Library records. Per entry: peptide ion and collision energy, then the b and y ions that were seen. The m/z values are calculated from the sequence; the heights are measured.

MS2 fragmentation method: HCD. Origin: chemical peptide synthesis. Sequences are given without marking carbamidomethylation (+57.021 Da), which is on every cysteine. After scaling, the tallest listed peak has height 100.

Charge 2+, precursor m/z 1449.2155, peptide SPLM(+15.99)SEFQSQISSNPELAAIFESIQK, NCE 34
147.113	20	y1+
275.171	39	y2+
298.176	36	b3+
445.212	55	b4+
475.287	54	y4+
604.330	56	y5+
661.286	42	b6+
751.398	100	y6+
864.483	61	y7+
935.520	51	y8+
936.413	34	b8+
1006.557	48	y9+
1345.736	74	y12+

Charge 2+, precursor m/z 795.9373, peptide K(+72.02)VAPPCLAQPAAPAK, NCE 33
147.113	77	y1+
218.150	21	y2+
315.203	100	y3+
371.229	57	b3+
386.240	45	y4+
457.277	31	y5+

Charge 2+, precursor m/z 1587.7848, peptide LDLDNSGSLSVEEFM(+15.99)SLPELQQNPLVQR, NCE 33
175.119	15	y1+
303.178	16	y2+
612.383	36	y5+
726.426	16	y6+
854.484	11	y7+
982.543	23	y8+
1224.670	9	y10+
1321.722	100	y11+

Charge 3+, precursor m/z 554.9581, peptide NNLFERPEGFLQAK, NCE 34
147.113	36	y1+
218.150	38	y2+
229.093	60	b2+
230.150	4	y4++
342.177	18	b3+
346.208	11	y3+
459.293	8	y4+
489.246	5	b4+
523.293	28	y9++
587.814	57	y10++
659.333	5	b11++
661.349	100	y11++
663.382	16	y6+
717.891	39	y12++
774.912	5	y13++
889.478	18	y8+

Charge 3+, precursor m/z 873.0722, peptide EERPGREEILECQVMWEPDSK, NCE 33
147.113	36	y1+
234.145	94	y2+
349.172	18	y3+
415.194	9	b3+
446.225	95	y4+
512.246	5	b4+
575.267	22	y5+
669.836	20	b11++
749.851	8	b12++
761.339	9	y12++
761.346	9	y6+
813.881	33	b13++
863.415	37	b14++
892.387	11	y7+
928.935	58	b15++
1021.975	38	b16++
1086.496	100	b17++
1192.536	45	b19++
1408.587	7	y11+